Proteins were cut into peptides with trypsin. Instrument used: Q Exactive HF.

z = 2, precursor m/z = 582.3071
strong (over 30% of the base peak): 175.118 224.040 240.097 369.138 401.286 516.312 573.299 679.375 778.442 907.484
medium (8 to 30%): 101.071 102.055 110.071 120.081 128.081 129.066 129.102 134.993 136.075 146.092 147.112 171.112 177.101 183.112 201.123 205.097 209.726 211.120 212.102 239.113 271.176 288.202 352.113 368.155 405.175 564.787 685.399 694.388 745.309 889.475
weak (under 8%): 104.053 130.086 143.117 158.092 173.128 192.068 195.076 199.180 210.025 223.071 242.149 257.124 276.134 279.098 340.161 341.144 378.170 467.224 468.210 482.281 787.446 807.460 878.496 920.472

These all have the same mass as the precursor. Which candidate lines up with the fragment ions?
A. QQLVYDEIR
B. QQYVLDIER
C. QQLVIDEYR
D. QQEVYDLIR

D fits best. b and y ion matches: 4 for A, 3 for B, 4 for C and 8 for D.

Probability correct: 0.99
Fragment assignments: y1 = 175.118, y2 = 288.202, y3 = 401.286, y4 = 516.312, y5 = 679.375, y6 = 778.442, y7 = 907.484, b2 = 257.124, y1-NH3 = 158.092, y2-NH3 = 271.176, y7-H2O = 889.475, b2-H2O = 239.113, b2-NH3 = 240.097, b3-H2O = 368.155, b3-NH3 = 369.138, b4-H2O = 467.224, b4-NH3 = 468.210, b6-H2O = 745.309, a1 = 101.071, precursor-H2O 2+ = 573.299, int(YD) = 279.098, imm. E = 102.055, imm. Y = 136.075